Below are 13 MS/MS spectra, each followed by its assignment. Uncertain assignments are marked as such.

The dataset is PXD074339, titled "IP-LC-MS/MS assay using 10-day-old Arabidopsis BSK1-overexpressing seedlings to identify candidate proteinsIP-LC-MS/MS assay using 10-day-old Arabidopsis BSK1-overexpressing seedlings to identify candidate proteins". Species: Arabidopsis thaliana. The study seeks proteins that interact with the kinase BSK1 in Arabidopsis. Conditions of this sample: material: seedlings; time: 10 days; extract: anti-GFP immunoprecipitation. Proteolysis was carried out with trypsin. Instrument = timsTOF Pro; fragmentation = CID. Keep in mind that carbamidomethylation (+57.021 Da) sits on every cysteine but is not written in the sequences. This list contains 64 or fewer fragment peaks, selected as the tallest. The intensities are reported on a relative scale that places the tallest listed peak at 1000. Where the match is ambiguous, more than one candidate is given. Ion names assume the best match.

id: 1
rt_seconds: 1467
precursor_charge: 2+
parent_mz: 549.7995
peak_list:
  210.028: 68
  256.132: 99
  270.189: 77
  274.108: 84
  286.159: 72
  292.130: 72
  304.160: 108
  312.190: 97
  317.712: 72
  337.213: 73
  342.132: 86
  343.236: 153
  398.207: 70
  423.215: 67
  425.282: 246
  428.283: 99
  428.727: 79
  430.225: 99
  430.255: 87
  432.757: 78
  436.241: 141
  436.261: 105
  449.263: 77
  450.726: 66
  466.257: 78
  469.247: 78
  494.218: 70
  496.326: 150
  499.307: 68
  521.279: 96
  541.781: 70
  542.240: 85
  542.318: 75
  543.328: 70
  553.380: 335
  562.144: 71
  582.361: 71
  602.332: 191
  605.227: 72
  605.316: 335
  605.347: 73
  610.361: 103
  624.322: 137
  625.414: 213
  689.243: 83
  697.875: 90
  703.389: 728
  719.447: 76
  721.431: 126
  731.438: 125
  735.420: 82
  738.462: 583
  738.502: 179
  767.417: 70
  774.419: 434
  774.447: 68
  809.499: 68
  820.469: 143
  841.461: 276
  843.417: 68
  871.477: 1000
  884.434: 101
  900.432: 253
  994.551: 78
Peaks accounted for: no assignments
First choice: not identified

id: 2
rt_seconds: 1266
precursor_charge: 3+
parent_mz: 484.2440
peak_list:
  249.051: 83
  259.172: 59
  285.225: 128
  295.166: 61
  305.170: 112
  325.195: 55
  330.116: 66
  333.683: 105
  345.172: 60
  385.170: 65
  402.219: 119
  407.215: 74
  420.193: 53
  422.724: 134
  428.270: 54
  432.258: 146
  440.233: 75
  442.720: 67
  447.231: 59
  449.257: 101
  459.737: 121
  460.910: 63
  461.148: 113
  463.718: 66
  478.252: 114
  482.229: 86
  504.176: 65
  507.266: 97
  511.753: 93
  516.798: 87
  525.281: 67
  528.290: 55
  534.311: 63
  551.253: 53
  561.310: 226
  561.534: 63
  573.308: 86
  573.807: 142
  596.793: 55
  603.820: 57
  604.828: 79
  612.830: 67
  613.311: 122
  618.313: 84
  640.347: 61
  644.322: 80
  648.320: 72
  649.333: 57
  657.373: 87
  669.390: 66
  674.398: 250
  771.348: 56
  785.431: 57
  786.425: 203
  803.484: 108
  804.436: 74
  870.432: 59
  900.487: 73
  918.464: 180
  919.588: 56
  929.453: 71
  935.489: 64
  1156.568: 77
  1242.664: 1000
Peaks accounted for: {"y3": 432.26, "y4": 561.31, "y5": 674.40, "y6++": 402.22, "y7": 918.46, "y7++": 459.74, "y9++": 573.31, "y10": 1242.66, "b4": 420.19, "b6": 648.32, "y5-NH3": 657.37, "y6-H2O": 785.43, "y8-H2O++": 507.27, "y10-H2O++": 612.83, "y10-NH3++": 613.31, "b11-NH3++": 644.32, "prec-H2O+++": 478.25}
First choice: AHPNLDEIEREK (0.65)

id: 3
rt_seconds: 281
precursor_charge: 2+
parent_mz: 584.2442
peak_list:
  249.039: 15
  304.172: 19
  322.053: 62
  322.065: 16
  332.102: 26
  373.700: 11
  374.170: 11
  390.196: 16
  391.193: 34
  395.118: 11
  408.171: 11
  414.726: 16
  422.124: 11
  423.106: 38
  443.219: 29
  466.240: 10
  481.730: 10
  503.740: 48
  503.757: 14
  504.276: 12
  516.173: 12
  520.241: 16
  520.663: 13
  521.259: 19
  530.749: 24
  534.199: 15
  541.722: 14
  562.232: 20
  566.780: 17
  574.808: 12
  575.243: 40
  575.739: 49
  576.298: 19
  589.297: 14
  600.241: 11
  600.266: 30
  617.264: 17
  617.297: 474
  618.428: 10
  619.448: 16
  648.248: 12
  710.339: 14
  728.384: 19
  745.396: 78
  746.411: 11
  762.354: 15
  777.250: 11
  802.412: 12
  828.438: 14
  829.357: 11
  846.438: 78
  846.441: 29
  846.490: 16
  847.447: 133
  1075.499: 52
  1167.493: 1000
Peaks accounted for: no assignments
First choice: no peptide assigned

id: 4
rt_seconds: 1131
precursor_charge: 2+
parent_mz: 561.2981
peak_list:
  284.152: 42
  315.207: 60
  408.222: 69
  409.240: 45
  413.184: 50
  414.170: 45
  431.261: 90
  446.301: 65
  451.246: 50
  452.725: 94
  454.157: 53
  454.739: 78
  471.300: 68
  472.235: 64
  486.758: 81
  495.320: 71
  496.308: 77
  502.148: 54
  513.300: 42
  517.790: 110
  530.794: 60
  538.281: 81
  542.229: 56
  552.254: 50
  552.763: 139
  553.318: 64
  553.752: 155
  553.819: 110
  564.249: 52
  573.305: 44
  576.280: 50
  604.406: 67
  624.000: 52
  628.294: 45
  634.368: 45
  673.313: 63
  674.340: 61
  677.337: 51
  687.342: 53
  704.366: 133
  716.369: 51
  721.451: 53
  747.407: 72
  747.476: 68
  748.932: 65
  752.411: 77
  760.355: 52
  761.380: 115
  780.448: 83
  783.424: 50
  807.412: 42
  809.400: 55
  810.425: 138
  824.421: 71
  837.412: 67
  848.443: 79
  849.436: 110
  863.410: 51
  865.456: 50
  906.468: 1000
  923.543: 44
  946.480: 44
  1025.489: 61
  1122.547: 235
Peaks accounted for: {"y7": 809.40, "y8": 906.47, "b6": 628.29}
First choice: SKPAEDFISK (0.55)

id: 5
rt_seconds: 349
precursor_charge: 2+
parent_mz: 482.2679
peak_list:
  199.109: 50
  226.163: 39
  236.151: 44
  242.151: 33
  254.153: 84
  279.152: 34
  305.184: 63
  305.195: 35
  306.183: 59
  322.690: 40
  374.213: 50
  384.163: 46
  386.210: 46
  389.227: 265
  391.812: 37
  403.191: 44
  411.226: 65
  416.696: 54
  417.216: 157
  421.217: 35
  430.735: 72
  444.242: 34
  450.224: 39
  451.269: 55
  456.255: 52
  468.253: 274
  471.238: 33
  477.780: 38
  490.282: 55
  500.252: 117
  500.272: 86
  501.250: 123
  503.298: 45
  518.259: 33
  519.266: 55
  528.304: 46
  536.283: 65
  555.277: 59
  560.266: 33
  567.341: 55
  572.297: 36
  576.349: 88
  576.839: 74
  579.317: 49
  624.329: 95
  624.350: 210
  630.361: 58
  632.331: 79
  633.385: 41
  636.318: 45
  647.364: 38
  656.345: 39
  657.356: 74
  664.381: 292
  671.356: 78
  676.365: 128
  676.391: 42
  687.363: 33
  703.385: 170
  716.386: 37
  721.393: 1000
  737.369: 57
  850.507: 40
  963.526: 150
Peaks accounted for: no assignments
First choice: unassigned

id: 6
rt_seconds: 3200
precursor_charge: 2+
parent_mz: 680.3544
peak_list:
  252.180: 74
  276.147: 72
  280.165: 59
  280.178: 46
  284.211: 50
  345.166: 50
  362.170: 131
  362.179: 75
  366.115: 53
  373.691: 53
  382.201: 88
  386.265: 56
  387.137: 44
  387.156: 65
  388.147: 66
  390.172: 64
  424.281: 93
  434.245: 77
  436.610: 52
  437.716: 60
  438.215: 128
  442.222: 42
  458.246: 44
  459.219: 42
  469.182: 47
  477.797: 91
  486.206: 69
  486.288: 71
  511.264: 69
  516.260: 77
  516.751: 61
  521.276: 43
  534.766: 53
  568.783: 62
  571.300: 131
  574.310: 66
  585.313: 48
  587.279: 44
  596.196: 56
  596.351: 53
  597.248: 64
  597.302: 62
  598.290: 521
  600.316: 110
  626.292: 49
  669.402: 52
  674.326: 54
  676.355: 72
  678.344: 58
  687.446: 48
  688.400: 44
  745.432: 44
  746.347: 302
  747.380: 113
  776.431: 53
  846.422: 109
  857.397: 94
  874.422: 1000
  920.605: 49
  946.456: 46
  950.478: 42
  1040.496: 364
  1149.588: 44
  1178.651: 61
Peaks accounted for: no assignments
First choice: not identified

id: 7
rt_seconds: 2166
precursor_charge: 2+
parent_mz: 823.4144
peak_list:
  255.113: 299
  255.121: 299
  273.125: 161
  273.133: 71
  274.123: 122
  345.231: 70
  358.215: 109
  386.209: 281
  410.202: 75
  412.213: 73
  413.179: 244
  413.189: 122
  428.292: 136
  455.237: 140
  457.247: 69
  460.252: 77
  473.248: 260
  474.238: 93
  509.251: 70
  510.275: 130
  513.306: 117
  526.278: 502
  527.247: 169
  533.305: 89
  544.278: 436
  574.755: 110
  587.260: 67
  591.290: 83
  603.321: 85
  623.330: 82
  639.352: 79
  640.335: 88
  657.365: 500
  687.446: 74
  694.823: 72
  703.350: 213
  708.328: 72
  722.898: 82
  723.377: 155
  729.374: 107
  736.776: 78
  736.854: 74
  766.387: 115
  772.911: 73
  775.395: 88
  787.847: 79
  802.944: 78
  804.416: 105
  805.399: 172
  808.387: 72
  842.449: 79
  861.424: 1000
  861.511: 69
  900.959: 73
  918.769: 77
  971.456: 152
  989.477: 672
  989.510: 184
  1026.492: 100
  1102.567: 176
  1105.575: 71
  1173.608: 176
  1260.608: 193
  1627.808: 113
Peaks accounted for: no assignments
First choice: unidentified

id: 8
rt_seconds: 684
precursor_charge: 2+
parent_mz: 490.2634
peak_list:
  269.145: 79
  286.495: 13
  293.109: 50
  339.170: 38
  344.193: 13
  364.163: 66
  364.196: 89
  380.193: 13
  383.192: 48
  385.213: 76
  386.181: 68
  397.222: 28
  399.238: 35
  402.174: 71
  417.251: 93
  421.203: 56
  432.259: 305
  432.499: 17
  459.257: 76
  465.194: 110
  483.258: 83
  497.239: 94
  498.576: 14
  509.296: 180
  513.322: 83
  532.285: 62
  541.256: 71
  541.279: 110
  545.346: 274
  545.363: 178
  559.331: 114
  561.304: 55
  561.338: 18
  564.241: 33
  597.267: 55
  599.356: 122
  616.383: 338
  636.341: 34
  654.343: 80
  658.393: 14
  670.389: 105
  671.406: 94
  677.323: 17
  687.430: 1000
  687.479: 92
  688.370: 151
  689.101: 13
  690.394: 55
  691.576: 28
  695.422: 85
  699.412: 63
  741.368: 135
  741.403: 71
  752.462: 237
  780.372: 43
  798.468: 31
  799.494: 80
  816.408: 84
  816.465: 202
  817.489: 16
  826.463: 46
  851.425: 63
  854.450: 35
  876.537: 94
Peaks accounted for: {"y3": 432.26, "y4": 545.35, "y5": 616.38, "y7": 816.47, "b6": 677.32, "y5-NH3": 599.36, "y6-NH3": 670.39, "int EAAL": 385.21, "int LER": 399.24}
First choice: YEAALERK (0.95)
Chemical formula: C43H70N12O14
Calculated mass: 978.5134 Da
Order not shown by the fragments: E2-A3, R7-K8

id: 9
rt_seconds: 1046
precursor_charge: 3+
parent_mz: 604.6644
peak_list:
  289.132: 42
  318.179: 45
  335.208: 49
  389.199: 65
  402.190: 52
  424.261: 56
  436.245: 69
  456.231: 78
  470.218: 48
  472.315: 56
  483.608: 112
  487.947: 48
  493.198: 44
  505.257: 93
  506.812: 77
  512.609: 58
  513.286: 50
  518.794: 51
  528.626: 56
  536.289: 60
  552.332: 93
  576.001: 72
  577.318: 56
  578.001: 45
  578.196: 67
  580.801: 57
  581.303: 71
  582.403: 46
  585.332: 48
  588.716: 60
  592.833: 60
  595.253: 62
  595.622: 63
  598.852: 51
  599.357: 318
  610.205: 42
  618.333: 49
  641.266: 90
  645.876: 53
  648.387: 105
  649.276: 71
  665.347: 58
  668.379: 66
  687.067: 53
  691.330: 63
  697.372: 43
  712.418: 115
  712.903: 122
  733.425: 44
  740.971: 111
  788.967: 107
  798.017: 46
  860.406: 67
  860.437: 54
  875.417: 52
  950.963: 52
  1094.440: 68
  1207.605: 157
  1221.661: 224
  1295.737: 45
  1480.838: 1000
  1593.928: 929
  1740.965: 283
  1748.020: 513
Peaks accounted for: no assignments
First choice: unassigned

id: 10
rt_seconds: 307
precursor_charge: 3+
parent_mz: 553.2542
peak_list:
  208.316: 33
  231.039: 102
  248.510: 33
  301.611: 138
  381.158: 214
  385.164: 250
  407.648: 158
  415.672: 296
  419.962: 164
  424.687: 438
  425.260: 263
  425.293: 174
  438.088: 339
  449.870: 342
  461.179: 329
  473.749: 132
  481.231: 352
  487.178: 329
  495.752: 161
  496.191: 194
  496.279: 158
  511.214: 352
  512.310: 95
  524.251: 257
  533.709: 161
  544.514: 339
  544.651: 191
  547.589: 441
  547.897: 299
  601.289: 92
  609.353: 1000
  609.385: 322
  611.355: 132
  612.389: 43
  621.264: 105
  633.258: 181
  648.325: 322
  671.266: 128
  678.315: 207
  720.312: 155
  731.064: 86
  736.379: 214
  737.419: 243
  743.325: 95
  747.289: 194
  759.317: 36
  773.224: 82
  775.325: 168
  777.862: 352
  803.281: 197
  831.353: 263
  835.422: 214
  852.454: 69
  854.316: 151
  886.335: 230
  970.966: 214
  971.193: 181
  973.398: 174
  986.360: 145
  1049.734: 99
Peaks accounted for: {"y3": 425.26, "y5": 609.35, "y6": 737.42, "y7": 852.45, "y11++": 678.32, "b8++": 461.18, "y7-NH3": 835.42, "y12-NH3++": 720.31, "prec-NH3+++": 547.59}
First choice: SNTNHDHDQPSHLR (0.50)

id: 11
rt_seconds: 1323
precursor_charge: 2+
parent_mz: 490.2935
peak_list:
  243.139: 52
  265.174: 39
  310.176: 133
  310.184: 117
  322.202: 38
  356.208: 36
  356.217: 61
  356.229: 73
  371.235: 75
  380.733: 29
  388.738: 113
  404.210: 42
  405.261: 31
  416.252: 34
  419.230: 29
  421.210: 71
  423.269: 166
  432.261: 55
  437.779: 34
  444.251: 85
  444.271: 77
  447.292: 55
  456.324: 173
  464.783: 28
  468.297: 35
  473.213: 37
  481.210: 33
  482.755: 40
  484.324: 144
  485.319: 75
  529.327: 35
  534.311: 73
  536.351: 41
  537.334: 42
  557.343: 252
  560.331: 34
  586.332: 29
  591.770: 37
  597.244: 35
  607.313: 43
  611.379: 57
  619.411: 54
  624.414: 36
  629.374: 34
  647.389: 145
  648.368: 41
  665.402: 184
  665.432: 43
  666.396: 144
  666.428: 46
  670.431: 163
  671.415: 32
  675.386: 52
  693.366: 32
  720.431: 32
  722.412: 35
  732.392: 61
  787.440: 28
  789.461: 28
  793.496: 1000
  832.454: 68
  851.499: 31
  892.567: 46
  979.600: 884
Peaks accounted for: {"y2": 310.18, "y3": 423.27, "y4": 536.35, "y5": 665.40, "y6": 793.50, "y7": 892.57, "b4": 444.25, "b5": 557.34, "b6": 670.43, "y5-H2O": 647.39, "y5-NH3": 648.37, "y6-NH3++": 388.74, "y7-H2O++": 437.78, "prec": 979.60, "int KEL": 371.24}
First choice: SVKELIYK (0.75)

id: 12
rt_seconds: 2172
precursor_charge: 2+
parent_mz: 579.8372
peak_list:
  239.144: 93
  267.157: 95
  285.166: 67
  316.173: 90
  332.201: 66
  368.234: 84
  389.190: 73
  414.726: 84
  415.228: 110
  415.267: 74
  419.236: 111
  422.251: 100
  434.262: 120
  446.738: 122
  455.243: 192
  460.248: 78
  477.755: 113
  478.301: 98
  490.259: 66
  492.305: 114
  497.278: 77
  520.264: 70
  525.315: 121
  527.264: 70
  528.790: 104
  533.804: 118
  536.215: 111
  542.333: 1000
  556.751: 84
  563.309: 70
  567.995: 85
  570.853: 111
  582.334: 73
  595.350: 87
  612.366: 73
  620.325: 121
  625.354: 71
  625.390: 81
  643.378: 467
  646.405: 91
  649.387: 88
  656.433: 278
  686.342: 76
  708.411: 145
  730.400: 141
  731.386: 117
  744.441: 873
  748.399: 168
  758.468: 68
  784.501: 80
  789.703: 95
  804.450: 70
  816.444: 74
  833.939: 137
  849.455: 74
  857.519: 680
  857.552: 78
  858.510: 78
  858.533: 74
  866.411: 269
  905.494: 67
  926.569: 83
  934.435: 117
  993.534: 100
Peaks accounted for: {"y5": 542.33, "y6": 643.38, "y8": 857.52, "y6-H2O": 625.35}
First choice: STILTTPLNAK (0.20); STLLTTPINAK (0.20)
These differ only by I and L, which have the same mass.

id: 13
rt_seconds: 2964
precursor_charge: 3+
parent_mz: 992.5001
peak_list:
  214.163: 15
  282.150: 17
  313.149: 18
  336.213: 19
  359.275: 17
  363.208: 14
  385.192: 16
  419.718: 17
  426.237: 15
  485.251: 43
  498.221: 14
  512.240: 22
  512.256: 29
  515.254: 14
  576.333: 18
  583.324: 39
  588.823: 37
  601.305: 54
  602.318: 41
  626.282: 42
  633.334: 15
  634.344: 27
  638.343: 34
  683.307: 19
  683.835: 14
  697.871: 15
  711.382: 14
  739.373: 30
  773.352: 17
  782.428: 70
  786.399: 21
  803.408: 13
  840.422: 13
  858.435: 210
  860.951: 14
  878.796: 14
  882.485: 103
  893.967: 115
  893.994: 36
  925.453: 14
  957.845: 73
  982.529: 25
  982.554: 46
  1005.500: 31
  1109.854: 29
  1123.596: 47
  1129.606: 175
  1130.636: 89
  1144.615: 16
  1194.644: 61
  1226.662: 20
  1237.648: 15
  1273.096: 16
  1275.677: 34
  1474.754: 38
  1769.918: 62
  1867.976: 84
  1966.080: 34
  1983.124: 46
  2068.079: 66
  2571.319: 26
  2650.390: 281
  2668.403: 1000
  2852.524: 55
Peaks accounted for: no assignments
First choice: unassigned